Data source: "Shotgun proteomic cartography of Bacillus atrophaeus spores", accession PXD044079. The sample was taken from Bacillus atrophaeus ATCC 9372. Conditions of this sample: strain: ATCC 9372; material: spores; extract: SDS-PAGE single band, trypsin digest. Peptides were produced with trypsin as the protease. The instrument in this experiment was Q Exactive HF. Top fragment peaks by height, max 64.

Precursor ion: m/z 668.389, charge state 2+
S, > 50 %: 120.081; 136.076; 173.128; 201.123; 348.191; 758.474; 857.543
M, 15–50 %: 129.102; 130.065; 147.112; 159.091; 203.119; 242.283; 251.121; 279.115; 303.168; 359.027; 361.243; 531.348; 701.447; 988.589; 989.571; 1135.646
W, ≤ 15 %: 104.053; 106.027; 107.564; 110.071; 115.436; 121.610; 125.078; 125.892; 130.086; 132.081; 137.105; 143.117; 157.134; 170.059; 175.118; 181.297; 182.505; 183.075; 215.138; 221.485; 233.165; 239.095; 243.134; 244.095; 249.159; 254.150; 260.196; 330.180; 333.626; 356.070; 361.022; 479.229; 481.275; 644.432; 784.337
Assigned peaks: 147.112 = y1 +K, 260.196 = y2 +L, 361.243 = y3 +T, 531.348 = y5 +GL, 644.432 = y6 +I, 701.447 = y7 +G, 758.474 = y8 +G, 857.543 = y9 +V, 988.589 = y10 +M, 1135.646 = y11 +F, 201.123 = b2 +SL, 348.191 = b3 +F, 479.229 = b4 +M, 129.102 = y1-H2O, 130.086 = y1-NH3, 330.180 = b3-H2O, 173.128 = a2, 215.138 = internal-LT, 251.121 = internal-FM-CO, 279.115 = internal-FM, 104.053 = immonium M, 120.081 = immonium F
Potential peptides:
- SLFMVGGIGLTLK (0.99)
Mods: none | Chemical formula: C62H106N14O16S | Theoretical neutral mass: 1334.7632 Da | Intensity explained: 68% | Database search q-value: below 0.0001 | From protein: NAD-disulfide oxidoreductase (BATR1942_13880, A0ABM5M0M1) | Taxon: Bacillus atrophaeus | Observed mass: 1334.763 Da | Order taken from the database: S1-L2, G9-L10